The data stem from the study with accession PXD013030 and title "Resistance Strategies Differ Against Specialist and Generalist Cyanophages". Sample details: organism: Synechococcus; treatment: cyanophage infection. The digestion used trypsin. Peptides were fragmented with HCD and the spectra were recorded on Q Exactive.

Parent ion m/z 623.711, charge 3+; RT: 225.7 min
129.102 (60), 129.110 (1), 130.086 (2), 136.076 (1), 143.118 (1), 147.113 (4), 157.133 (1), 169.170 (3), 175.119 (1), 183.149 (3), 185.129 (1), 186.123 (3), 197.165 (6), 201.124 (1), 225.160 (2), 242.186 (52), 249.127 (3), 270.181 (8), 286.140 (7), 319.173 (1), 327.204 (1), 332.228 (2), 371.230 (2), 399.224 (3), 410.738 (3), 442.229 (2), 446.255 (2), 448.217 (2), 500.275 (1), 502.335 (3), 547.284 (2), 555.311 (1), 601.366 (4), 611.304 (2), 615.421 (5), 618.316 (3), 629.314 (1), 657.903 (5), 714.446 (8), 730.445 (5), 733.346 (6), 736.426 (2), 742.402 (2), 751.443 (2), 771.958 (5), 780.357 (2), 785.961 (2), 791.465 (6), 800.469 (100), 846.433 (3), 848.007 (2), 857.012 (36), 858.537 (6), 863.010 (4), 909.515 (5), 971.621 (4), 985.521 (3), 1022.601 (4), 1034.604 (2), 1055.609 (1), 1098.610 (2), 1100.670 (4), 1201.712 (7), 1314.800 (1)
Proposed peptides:
1. [Carbamidomethyl]-VLGDLLTELKDLGLGKK [80%]
Measured neutral mass: 1868.111 Da
Peak annotations: 147.113 y1+ | 332.228 y3+ | 502.335 y5+ | 615.421 y6+ | 730.445 y7+ | 858.537 y8+ | 971.621 y9+ | 1100.670 y10+ | 1201.712 y11+ | 601.366 y11++ | 1314.800 y12+ | 657.903 y12++ | 714.446 y13++ | 771.958 y14++ | 800.469 y15++ | 857.012 y16++ | 270.181 b2+ | 327.204 b3+ | 442.229 b4+ | 555.311 b5+ | 130.086 y1-NH3+ | 791.465 y15-H2O++ | 848.007 y16-H2O++ | 751.443 b7-H2O+ | 129.102 a1+ | 242.186 a2+ | 186.123 int. GK | 286.140 int. LGD | 371.230 int. ELK | 399.224 int. LGDL